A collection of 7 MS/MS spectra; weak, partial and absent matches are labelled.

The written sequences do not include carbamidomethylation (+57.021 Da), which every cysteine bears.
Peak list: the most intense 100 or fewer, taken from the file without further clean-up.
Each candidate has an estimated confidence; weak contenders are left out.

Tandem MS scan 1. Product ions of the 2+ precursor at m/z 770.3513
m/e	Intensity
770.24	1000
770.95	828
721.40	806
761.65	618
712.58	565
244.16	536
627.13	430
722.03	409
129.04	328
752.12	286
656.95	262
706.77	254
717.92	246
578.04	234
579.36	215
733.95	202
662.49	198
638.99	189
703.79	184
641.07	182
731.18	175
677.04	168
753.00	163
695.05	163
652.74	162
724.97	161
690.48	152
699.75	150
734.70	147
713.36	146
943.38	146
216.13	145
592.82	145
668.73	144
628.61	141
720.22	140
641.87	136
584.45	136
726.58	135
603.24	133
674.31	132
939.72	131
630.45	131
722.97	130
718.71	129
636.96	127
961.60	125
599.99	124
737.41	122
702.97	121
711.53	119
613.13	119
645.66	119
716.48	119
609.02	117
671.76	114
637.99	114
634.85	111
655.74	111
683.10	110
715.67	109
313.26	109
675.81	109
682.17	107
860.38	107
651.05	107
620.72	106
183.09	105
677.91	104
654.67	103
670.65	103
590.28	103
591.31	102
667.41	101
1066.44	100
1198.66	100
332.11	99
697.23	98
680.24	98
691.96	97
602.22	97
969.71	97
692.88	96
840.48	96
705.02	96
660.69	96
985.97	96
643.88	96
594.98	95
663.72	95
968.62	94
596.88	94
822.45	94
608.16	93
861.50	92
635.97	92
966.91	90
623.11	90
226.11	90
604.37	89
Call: EESKKEETPGT[Phospho]PK (confident)
Elemental formula: C61H103N16O28P | Protein: Translocation protein SEC62 (SEC62, Q99442) | Residues the ladder does not order: E1-K4, P9-T11, P12-K13
Fragment assignments: 244.16 -> y2 | 579.36 -> y5 | 680.24 -> y6 | 1066.44 -> y9 | 602.22 -> b5 | 860.38 -> b7 | 129.04 -> y1-H2O | 226.11 -> y2-H2O | 840.48 -> y8-H3PO4 | 968.62 -> y9-H3PO4 | 656.95 -> y12-H3PO4(2+) | 584.45 -> b5-H2O | 943.38 -> b8-H2O | 1198.66 -> b11-H3PO4 | 721.40 -> parent-H3PO4(2+) | 761.65 -> parent-H2O(2+)

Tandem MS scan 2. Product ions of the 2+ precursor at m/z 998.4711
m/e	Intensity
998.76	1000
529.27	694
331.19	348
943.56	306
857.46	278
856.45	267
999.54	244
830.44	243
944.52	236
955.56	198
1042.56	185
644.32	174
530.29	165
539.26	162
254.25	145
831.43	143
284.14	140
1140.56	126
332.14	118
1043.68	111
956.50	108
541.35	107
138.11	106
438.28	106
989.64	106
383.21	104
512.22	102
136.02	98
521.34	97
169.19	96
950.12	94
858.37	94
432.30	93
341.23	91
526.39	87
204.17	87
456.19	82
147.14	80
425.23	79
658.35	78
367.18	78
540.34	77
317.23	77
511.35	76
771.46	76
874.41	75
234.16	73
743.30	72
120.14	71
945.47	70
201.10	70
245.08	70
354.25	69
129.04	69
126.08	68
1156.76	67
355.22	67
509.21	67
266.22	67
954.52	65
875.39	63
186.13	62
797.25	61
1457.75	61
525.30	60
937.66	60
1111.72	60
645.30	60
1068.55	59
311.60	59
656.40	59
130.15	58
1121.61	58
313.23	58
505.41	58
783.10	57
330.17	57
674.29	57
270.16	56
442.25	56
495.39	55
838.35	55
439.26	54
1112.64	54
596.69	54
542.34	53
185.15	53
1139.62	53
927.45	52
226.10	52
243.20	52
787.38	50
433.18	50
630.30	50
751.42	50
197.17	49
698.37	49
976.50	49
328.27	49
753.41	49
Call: ISVGS[Phospho]DSDLVIWDPDAVK (possible); ISVGSDS[Phospho]DLVIWDPDAVK (possible); IS[Phospho]VGSDSDLVIWDPDAVK (unlikely)
Positional isomers that this scan does not fully resolve.
Protein: Dihydropyrimidinase-related protein 3 (DPYSL3, Q14195)
Fragment assignments, assuming the first: 147.14 -> y1 | 317.23 -> y3 | 432.30 -> y4 | 529.27 -> y5 | 644.32 -> y6 | 830.44 -> y7 | 943.56 -> y8 | 1042.56 -> y9 | 201.10 -> b2 | 954.52 -> b9 | 129.04 -> y1-H2O | 541.35 -> b6-H3PO4 | 743.30 -> b8-H3PO4 | 856.45 -> b9-H3PO4 | 955.56 -> b10-H3PO4 | 1068.55 -> b11-H3PO4 | 698.37 -> a7 | 989.64 -> parent-H2O(2+) | 530.29 -> y5 13C | 645.30 -> y6 13C | 831.43 -> y7 13C | 944.52 -> y8 13C | 956.50 -> b10-H3PO4 13C | 1043.68 -> y9 13C

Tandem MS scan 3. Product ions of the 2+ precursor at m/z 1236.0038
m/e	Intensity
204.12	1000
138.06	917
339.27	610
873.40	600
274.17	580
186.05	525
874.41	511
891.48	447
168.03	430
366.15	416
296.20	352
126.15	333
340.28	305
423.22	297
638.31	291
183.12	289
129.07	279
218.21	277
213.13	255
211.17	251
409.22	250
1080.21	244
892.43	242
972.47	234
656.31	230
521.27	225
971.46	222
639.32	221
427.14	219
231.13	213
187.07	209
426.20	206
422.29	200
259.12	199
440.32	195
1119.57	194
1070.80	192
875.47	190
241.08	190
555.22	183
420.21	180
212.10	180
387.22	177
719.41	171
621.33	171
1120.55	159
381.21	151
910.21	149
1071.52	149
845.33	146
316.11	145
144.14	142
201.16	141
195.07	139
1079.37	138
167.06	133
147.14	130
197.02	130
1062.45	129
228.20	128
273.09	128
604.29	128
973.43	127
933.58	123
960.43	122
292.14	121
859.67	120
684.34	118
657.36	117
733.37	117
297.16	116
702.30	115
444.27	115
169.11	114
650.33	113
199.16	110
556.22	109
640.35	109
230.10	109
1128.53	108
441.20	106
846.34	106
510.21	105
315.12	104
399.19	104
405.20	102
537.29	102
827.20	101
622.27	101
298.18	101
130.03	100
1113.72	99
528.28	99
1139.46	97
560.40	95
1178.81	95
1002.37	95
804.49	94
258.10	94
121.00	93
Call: ESPLQTPT[Phospho]EDGSEEPGSETSDAK (likely); ESPLQTPTEDGS[Phospho]EEPGSETSDAK (unlikely)
Positional isomers that this scan does not fully resolve.
Protein: Microtubule-associated protein tau (MAPT, P10636)
Fragment assignments, assuming the first: 147.14 -> y1 | 218.21 -> y2 | 420.21 -> y4 | 521.27 -> y5 | 650.33 -> y6 | 891.48 -> y9 | 427.14 -> b4 | 555.22 -> b5 | 656.31 -> b6 | 129.07 -> y1-H2O | 201.16 -> y2-NH3 | 719.41 -> y7-H2O | 199.16 -> b2-H2O | 296.20 -> b3-H2O | 409.22 -> b4-H2O | 537.29 -> b5-H2O | 638.31 -> b6-H2O | 399.19 -> a4 | 657.36 -> b6 13C | 892.43 -> y9 13C

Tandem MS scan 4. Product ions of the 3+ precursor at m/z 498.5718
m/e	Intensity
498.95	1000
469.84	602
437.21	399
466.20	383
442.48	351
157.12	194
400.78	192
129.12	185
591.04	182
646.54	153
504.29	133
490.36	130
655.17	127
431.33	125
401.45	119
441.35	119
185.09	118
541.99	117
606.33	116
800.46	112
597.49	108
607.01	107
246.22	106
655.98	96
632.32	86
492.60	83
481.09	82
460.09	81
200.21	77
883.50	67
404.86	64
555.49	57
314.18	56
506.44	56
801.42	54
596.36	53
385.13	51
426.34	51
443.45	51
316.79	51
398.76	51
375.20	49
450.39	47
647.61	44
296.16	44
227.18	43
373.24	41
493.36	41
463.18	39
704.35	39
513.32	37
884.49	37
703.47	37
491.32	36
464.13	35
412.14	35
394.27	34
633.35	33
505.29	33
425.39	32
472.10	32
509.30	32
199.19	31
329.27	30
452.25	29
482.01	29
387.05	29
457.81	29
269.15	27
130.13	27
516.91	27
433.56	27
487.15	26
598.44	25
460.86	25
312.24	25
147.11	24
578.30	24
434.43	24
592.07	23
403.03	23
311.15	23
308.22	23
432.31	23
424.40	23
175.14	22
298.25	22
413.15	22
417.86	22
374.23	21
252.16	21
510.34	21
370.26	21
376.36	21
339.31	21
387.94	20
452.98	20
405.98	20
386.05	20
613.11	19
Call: SPEAKT[Phospho]PAKEEAR (confident)
Elemental formula: C59H101N18O25P | Protein: Neurofilament heavy polypeptide (NEFH, P12036) | Residues the ladder does not order: none
Fragment assignments: 175.14 -> y1 | 246.22 -> y2 | 375.20 -> y3 | 504.29 -> y4 | 632.32 -> y5 | 316.79 -> y5(2+) | 703.47 -> y6 | 800.46 -> y7 | 400.78 -> y7(2+) | 555.49 -> y9(2+) | 591.04 -> y10(2+) | 469.84 -> y12(3+) | 185.09 -> b2 | 314.18 -> b3 | 385.13 -> b4 | 513.32 -> b5 | 883.50 -> y8-H3PO4 | 442.48 -> y8-H3PO4(2+) | 506.44 -> y9-H3PO4(2+) | 541.99 -> y10-H3PO4(2+) | 606.33 -> y11-H3PO4(2+) | 296.16 -> b3-H2O | 596.36 -> b6-H3PO4 | 157.12 -> a2 or y1-H2O | 437.21 -> y11(3+) or y12-H3PO4(3+) | 655.17 -> y11(2+) or y12-H3PO4(2+) | 466.20 -> parent-H3PO4(3+) | 492.60 -> parent-H2O(3+) | 505.29 -> y4 13C | 633.35 -> y5 13C | 801.42 -> y7 13C | 884.49 -> y8-H3PO4 13C

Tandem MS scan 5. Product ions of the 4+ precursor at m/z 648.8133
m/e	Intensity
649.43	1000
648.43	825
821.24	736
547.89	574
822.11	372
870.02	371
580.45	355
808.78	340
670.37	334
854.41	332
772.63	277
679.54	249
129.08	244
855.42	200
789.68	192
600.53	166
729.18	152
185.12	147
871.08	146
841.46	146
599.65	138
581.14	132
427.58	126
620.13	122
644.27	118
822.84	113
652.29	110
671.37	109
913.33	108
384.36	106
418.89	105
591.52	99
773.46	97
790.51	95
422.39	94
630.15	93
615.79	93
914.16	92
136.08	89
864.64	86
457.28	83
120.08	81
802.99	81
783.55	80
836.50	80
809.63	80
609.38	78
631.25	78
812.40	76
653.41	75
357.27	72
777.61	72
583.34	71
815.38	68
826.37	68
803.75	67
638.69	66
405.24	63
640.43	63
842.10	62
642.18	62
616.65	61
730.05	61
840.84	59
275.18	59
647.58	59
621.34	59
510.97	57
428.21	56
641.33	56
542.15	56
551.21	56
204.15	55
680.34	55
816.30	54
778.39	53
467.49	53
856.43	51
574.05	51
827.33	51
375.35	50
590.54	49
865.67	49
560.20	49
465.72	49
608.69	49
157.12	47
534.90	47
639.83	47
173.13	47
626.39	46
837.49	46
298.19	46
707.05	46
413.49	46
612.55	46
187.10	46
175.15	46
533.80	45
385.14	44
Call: AGGGRPSSPSPSVVS[Phospho]EKEKEELER (probable); AGGGRPSSPSPS[Phospho]VVSEKEKEELER (unlikely)
Positional isomers that this scan does not fully resolve.
Elemental formula: C104H175N32O43P | Protein: Calcium-dependent secretion activator 1 (CADPS, Q9ULU8) | Residues the ladder does not order: A1-G2, G3-S7, P11-E23
Fragment assignments, assuming the first: 175.15 -> y1 | 870.02 -> y14(2+) | 580.45 -> y14(3+) | 129.08 -> b2 | 583.34 -> b7 | 670.37 -> b8 | 384.36 -> b9(2+) | 854.41 -> b10 | 157.12 -> y1-H2O | 772.63 -> y13-H3PO4(2+) | 864.64 -> y15-H3PO4(2+) | 652.29 -> b8-H2O | 836.50 -> b10-H2O | 547.89 -> y13(3+) or y14-H3PO4(3+) | 821.24 -> y13(2+) or y14-H3PO4(2+) | 913.33 -> y15(2+) or y16-H3PO4(2+) | 671.37 -> b8 13C | 855.42 -> b10 13C

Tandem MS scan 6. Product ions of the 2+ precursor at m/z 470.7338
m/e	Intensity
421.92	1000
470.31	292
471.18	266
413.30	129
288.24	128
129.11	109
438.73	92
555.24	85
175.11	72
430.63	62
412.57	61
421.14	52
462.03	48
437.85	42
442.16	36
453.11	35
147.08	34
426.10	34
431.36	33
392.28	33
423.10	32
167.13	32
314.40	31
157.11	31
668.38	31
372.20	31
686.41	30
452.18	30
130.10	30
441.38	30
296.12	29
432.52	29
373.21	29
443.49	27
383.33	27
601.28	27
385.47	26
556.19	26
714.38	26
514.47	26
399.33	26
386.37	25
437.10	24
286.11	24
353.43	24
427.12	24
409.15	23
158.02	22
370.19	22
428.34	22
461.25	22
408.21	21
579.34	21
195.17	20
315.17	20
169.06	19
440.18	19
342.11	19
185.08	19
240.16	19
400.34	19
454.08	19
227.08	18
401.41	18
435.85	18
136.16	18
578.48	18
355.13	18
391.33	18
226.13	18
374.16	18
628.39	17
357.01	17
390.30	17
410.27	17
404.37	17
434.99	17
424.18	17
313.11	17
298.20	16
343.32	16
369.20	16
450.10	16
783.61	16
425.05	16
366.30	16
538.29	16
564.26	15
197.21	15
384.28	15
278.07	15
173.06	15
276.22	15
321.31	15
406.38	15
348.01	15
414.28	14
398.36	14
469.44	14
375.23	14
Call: AGAT[Phospho]GSKLR (possible); AGATGS[Phospho]KLR (unlikely)
Positional isomers that this scan does not fully resolve.
Fragment assignments, assuming the first: 175.11 -> y1 | 288.24 -> y2 | 129.11 -> b2 | 157.11 -> y1-H2O | 399.33 -> y3-NH3 | 714.38 -> y7-H3PO4 | 555.24 -> b7-H3PO4 | 668.38 -> b8-H3PO4 | 421.92 -> parent-H3PO4(2+) | 556.19 -> b7-H3PO4 13C

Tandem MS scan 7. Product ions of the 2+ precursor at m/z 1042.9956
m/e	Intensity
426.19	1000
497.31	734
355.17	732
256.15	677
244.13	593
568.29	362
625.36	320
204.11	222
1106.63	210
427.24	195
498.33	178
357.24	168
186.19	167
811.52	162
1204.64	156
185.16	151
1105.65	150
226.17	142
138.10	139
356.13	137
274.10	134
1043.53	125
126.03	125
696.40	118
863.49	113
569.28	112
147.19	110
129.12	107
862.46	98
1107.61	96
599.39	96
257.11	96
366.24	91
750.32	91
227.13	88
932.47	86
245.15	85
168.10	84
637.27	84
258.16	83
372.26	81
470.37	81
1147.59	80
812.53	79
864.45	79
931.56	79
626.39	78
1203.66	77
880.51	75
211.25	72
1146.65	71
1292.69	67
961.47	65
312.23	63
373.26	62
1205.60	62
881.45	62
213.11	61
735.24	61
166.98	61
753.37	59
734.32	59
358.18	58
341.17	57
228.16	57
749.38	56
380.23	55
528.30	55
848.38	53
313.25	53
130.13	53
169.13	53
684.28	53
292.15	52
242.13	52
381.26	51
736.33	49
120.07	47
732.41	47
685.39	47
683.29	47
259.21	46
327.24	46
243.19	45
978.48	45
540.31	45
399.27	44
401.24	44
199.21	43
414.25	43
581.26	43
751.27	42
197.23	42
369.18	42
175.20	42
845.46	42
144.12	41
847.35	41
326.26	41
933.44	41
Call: S[Phospho]SISLGWKPPAKDGGS[Phospho]PIK (likely); SSIS[Phospho]LGWKPPAKDGGS[Phospho]PIK (unlikely); S[Phospho]SISLGWKPPAKDGGS[Phospho]IPK (unlikely); SS[Phospho]ISLGWKPPAKDGGS[Phospho]PIK (unlikely)
Protein: Titin (TTN, Q8WZ42)
Fragment assignments, assuming the first: 147.19 -> y1 | 581.26 -> y5 | 753.37 -> y7 | 881.45 -> y8 | 1146.65 -> y11 | 568.29 -> b5 | 625.36 -> b6 | 811.52 -> b7 | 1204.64 -> b11 | 129.12 -> y1-H2O | 426.19 -> y4-H3PO4 | 863.49 -> y8-H2O | 470.37 -> b5-H3PO4 | 1106.63 -> b11-H3PO4 | 732.41 -> b15-H3PO4(2+) | 1105.65 -> a10 | 357.24 -> b4-H3PO4 or y3 | 569.28 -> b5 13C | 626.39 -> b6 13C | 812.53 -> b7 13C | 1107.61 -> b11-H3PO4 13C | 1205.60 -> b11 13C

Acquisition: Source species: Homo sapiens. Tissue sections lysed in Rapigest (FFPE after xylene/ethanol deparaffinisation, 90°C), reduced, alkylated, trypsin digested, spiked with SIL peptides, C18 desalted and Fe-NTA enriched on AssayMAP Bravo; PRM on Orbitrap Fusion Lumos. The data come from Orbitrap Fusion Lumos. Fragment masses are of low resolution, good to about 0.5 m/z.